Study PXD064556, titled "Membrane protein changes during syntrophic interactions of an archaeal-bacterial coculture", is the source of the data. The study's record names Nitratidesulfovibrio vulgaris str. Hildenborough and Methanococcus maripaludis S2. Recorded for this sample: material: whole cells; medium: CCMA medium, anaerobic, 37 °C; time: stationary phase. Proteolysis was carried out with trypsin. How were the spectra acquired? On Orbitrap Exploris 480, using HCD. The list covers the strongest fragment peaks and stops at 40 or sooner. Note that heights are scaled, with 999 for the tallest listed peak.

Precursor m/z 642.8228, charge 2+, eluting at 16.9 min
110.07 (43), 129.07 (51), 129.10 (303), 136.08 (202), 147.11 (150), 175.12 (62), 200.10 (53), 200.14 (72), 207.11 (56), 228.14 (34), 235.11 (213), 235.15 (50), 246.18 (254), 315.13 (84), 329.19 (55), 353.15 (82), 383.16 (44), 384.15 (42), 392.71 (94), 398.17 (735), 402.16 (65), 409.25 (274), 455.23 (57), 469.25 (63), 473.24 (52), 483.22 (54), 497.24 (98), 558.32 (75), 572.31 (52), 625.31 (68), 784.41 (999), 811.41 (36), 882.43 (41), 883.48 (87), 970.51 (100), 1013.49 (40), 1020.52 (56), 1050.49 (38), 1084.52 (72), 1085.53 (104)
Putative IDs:
#1 AGADSVPEHFVR (confidence 0.99)
Theoretical neutral mass: 1283.6258 Da
Precursor mass error: +4.0 ppm
Intensity explained: 35%
Protein match: DNA mismatch repair protein MutS (mutS, P61666)
Protein's organism: Nitratidesulfovibrio vulgaris
Order taken from the database: A1-G2, P7-E8, H9-V11
Peak identities: 110.07: H immonium | 129.07: b2 | 175.12: y1 | 200.10: b3 | 315.13: b4 | 392.71: y6++ | 483.22: b6-H2O | 558.32: y4 | 784.41: y6 | 883.48: y7 | 970.51: y8 | 1085.53: y9